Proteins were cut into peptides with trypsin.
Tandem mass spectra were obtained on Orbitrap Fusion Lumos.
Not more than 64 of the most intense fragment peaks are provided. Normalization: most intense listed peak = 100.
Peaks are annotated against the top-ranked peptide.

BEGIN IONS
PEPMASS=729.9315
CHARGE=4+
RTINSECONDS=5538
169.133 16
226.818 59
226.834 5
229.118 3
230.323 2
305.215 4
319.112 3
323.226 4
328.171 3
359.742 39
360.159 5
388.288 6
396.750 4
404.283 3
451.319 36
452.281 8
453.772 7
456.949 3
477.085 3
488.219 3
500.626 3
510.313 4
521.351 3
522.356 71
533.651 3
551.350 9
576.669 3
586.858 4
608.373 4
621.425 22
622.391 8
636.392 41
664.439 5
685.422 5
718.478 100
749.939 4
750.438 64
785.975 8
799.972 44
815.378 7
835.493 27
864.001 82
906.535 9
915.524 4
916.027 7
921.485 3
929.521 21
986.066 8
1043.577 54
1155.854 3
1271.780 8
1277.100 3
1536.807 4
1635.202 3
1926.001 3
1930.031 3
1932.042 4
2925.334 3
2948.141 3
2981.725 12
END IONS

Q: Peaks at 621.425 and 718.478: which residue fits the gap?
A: Gap 97.053: proline (P), residue mass 97.053.

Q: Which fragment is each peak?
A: 451.319 y1 +K[TMTpro], 522.356 y2 +A, 621.425 y3 +V, 718.478 y4 +P, 359.742 y4++, 452.281 b1 +[TMTpro]-F, 551.350 b2 +V, 608.373 b3 +G, 586.858 b8++, 1271.780 b9 +V, 636.392 b9++, 750.438 b11++ +PM, 799.972 b12++ +V, 835.493 b13++ +A, 864.001 b14++ +G, 929.521 b15++ +M, 986.066 b16++ +L, 1043.577 b17++ +D, 229.118 internal LD, 328.171 internal VPM, 360.159 internal MLD, 305.215 tag ion

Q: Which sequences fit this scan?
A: [TMTpro]-FVGPTRPLVPMVAGMLDLPVAK[TMTpro]
Match probability: 99%

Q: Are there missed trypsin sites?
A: The peptide contains none.

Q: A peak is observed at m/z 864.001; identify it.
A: At m/z 864.001 the ion is b14++, which denotes the first 14 residues (FVGPTRPLVPMVAG), charge 2+.